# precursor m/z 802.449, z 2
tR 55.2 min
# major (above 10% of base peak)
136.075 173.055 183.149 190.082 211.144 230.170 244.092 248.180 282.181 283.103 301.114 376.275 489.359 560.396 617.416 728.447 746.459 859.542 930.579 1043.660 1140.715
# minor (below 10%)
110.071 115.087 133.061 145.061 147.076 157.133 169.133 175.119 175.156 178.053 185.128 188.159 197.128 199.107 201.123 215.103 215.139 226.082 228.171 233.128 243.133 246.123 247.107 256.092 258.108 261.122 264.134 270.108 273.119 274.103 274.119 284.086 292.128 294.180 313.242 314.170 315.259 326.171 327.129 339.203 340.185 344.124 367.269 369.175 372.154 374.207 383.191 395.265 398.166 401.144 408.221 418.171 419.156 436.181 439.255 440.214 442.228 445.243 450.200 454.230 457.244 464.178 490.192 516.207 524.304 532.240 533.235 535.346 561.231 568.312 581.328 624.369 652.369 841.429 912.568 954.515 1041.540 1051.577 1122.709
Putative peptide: GDQYPIALEGALK(tmt) (confidence 0.99)
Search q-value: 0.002
Measured neutral mass: 1602.883 Da
Interpreted peaks: {"imm(Y)": 136.075, "a2": 145.061, "int IA-CO": 157.133, "b2": 173.055, "int PI-CO": 183.149, "int IA": 185.128, "int PI": 211.144, "int LE-CO": 215.139, "tag ion": 230.170, "int YP-CO": 233.128, "int LE": 243.133, "int DQ": 244.092, "int EGA": 258.108, "int YP": 261.122, "int QY-CO": 264.134, "a3": 273.119, "int PIA": 282.181, "b3-H2O": 283.103, "b3-NH3": 284.086, "int QY": 292.128, "b3": 301.114, "int ALE": 314.170, "int YPI": 374.207, "y1": 376.275, "int PIAL": 395.265, "a4": 436.181, "int YPIA": 445.243, "b4": 464.178, "y2": 489.359, "int PIALE": 524.304, "a5": 533.235, "y3": 560.396, "b5": 561.231, "int PIALEG": 581.328, "y4": 617.416, "y5-H2O": 728.447, "y5": 746.459, "y6": 859.542, "y7-H2O": 912.568, "y7": 930.579, "y8": 1043.660, "y9-H2O": 1122.709, "y9": 1140.715}

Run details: The proteins underwent trypsin digestion.